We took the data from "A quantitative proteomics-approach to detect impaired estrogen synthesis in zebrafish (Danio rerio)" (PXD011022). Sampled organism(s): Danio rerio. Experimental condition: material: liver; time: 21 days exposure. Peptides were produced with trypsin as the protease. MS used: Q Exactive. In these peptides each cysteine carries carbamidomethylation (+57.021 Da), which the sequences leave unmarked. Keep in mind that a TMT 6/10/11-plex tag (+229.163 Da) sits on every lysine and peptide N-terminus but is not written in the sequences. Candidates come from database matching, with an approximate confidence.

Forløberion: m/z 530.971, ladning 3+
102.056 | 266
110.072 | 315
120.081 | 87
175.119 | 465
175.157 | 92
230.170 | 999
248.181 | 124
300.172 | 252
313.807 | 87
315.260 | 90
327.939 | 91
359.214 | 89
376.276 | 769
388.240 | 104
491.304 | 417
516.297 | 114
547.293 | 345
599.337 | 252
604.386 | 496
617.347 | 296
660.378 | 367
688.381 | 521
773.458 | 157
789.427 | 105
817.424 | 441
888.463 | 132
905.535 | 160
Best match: ASQTAEAVLDK [0.99]
Modified residues: only the fixed ones; Calculated mass: 1589.9030 Da; Matched intensity: 66%; From protein: Very long-chain specific acyl-CoA dehydrogenase, mitochondrial (acadvl, A0AB32TU96); Precursor neutral mass: 1589.891 Da; Termini: one end was not made by the enzyme; Order taken from the database: A1-S2
Peaks accounted for:
102.056	Imm-E
230.170	tag ion
359.214	y8^3
376.276	y1
388.240	b2
491.304	y2
516.297	b3
599.337	b4-18
604.386	y3
617.347	b4
688.381	b5
789.427	a6
817.424	b6
888.463	b7